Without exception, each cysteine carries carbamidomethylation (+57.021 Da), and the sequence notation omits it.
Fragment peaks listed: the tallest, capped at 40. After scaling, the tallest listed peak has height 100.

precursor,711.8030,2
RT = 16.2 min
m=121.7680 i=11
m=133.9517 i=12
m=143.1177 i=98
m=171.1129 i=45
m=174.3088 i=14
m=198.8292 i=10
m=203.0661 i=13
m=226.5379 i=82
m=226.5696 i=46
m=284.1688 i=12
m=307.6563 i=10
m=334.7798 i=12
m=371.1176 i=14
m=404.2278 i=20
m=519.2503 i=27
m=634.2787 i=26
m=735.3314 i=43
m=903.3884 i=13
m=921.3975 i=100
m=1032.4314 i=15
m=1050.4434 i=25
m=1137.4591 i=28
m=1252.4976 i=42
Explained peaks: 404.2278 -> y(4); 519.2503 -> y(5) +N[Deamidated]; 634.2787 -> y(6) +D; 735.3314 -> y(7) +T; 921.3975 -> y(9) +GE; 1050.4434 -> y(10) +E; 1137.4591 -> y(11) +S; 1252.4976 -> y(12) +D; 171.1129 -> b(2) +GI; 903.3884 -> y(9)-H2O; 1032.4314 -> y(10)-H2O; 143.1177 -> a(2); 203.0661 -> internal-DS
Best match: GIDSEGETDN[Deamidated]SAAR
Confidence: 0.99
Next best: none
Modifications: deamidation on N10
Elemental formula: C54H87N17O28
Share of listed intensity explained: 69%
Bonds covered: 8 of 13
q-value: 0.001
From protein: Glucosidase 2 subunit beta (FOMPIDRAFT_1142619, S8EF42)
Observed mass: 1421.591 Da

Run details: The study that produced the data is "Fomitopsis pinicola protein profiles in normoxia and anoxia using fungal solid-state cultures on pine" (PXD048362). Source species: Fomitopsis pinicola. Proteolytic enzyme: trypsin. The instrument in this experiment was Orbitrap Exploris 480.